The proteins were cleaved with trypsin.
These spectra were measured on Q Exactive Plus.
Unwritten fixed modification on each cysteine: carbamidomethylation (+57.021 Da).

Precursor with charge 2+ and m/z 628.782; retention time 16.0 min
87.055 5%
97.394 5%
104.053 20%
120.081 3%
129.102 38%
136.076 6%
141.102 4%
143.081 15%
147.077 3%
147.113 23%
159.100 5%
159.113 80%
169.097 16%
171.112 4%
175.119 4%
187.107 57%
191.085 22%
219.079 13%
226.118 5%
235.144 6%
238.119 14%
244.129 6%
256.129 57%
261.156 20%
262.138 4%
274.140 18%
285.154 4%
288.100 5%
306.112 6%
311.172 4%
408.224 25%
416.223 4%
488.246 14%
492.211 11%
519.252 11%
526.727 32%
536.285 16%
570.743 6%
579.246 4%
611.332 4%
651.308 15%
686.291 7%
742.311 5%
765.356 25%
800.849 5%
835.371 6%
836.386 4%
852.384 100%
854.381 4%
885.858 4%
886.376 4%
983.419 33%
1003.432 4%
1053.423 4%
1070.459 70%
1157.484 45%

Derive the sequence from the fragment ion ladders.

The precursor has m/z 628.782 and charge 2+, which gives a neutral mass of 1255.549 Da.

The y series is read from the C-terminus and starts from water plus a proton (19.018):
y1 147.113: +128.095 = K
y2 261.156: +114.043 = N
y3 408.224: +147.068 = F
y4 536.285: +128.061 = Q
y5 651.308: +115.023 = D
y6 765.356: +114.048 = N
y7 852.384: +87.028 = S
y8 983.419: +131.035 = M
y9 1070.459: +87.040 = S
y10 1157.484: +87.025 = S
Gap from the last y ion to MH+: 99.07 = V

The b series is read from the N-terminus and starts from a proton (1.007):
b2 187.107: +186.100 = possibly S + V (order not shown)
b3 274.140: +87.033 = S
b5 492.211: +218.071 = possibly A + M(+15.99), or M + S (order not shown)

The peptide VSSMSNDQFNK is the match, with a theoretical mass of 1255.550 Da.

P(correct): 99%
Annotation:
y1	147.113
y2	261.156
y3	408.224
y4	536.285
y5	651.308
y6	765.356
y7	852.384
y8	983.419
y9	1070.459
y10	1157.484
y10^2	579.246
b2	187.107
b3	274.140
b5	492.211
y1-H2O	129.102
y2-NH3	244.129
y4-NH3	519.252
y9-NH3	1053.423
y9-H2O^2	526.727
y10-NH3^2	570.743
b2-H2O	169.097
b3-H2O	256.129
a2	159.113
int. SM-CO	191.085
int. SM	219.079
int. SSM-H2O	288.100
int. SSM	306.112
immonium N	87.055
immonium M	104.053
immonium F	120.081